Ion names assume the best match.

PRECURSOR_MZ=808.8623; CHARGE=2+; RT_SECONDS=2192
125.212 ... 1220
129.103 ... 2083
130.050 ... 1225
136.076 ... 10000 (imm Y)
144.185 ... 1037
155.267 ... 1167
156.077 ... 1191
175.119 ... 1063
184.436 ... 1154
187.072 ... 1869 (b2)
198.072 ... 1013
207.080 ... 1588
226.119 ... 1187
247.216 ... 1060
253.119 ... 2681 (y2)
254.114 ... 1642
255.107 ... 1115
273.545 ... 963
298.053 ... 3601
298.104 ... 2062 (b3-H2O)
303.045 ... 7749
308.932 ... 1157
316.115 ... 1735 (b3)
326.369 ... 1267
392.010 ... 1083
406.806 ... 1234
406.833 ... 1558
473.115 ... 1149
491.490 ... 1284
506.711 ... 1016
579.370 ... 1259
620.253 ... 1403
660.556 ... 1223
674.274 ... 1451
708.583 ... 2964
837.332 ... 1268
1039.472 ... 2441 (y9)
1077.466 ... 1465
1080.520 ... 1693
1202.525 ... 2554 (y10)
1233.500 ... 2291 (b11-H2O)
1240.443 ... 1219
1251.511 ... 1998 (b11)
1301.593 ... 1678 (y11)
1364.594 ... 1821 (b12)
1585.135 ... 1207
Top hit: EGEVYSADREDLYA (90%)
Error: +6.1 ppm
Matched intensity: 36%
Cleavages seen: 6 of 13
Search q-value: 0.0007
Source protein: Pre-mRNA-processing-splicing factor 8 (PRPF8, Q6P2Q9)
Location: 2322-2335
Taxon: Homo sapiens
Order taken from the database: E1-G2, S6-D11, Y13-A14

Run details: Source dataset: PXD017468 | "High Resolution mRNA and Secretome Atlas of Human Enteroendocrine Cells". Source species: Homo sapiens. Recorded for this sample: material: organoid conditioned medium; treatment: forskolin; dose: 10 µM; time: 24 h secretion after 5 days differentiation; extract: 10 kDa filtrate, endogenous peptides. Enzyme used for proteolysis: trypsin. These are HCD spectra acquired on Q Exactive HF.